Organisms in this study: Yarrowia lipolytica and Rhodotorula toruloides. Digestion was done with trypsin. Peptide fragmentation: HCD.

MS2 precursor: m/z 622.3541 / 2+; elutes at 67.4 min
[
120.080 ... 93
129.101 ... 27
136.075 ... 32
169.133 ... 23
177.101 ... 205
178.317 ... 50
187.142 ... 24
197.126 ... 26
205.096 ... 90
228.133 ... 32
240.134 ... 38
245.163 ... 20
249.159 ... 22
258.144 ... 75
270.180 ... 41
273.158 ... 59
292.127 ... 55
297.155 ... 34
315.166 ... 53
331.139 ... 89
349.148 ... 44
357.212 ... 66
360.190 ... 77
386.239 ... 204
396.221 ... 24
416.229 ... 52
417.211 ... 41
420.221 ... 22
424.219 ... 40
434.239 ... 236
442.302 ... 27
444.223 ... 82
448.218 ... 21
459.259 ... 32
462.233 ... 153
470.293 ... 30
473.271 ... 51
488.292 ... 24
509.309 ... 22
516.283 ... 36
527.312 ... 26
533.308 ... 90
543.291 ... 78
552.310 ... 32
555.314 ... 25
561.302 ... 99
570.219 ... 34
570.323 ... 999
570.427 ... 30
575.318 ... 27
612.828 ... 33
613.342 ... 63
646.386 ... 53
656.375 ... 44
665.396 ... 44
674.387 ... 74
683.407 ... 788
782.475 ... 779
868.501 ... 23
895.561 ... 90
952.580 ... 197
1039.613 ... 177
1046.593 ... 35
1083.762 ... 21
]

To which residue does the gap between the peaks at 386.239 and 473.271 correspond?
That is a gap of 87.032, so it matches serine (S) (residue mass 87.032).

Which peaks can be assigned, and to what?
386.24: y4; 473.27: y5 +S; 570.32: y6 +P; 683.41: y7 +L; 782.48: y8 +V; 895.56: y9 +L; 952.58: y10 +G; 1039.61: y11 +S; 205.10: b2 +GF; 292.13: b3 +S; 349.15: b4 +G; 462.23: b5 +L; 561.30: b6 +V; 674.39: b7 +L; 129.10: y1-H2O; 552.31: y6-H2O; 665.40: y7-H2O; 331.14: b4-H2O; 444.22: b5-H2O; 543.29: b6-H2O; 656.38: b7-H2O; 177.10: a2; 434.24: a5; 533.31: a6; 646.39: a7; 240.13: int(PAA); 258.14: int(SGL); 270.18: int(GLV); 357.21: int(SGLV); 424.22: int(PSPAA); 120.08: imm F

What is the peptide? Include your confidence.
GFSGLVLPSPAAK [0.99]

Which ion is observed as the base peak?
m/z 570.323 is due to y6, that is, the last 6 residues (PSPAAK), charge 1+.

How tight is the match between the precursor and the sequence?
The m/z calculates to 622.3559, so the error is -2.9 ppm.